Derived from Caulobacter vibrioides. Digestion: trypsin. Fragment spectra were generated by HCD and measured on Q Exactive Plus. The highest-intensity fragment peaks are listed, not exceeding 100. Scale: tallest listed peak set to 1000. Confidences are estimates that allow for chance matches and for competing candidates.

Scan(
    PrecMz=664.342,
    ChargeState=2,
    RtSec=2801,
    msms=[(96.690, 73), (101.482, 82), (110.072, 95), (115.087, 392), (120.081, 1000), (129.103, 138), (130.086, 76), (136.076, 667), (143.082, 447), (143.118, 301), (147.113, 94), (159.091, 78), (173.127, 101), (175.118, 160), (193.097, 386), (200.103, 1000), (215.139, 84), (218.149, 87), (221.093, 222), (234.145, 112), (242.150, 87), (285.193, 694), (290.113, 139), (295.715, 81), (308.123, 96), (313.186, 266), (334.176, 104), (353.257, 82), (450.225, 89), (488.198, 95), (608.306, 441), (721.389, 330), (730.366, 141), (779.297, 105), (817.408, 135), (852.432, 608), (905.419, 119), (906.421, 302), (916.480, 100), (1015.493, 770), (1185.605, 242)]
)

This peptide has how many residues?
Length: 12 residues.

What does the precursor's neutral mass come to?
M = (m/z − 1.00728) × 2 = 1326.669 Da.

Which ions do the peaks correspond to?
{"y1 +K": 147.113, "y2 +S": 234.145, "y5 +C(cam)TI": 608.306, "y6 +I": 721.389, "y7 +M": 852.432, "y8 +Y": 1015.493, "y10 +GL": 1185.605, "b2 +AA": 143.082, "b3 +G": 200.103, "b4 +L": 313.186, "y1-H2O": 129.103, "y1-NH3": 130.086, "a2": 115.087, "a4": 285.193, "int(TI)": 215.139, "int(AGL)": 242.150, "int(GLY)": 334.176, "imm Y": 136.076}

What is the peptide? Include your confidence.
AAGLYMIC(cam)TISK
Assignment confidence: 99%
Other candidates: none

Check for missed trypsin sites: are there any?
The peptide contains none.

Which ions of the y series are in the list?
y1, y2, y5, y6, y7, y8 and y10.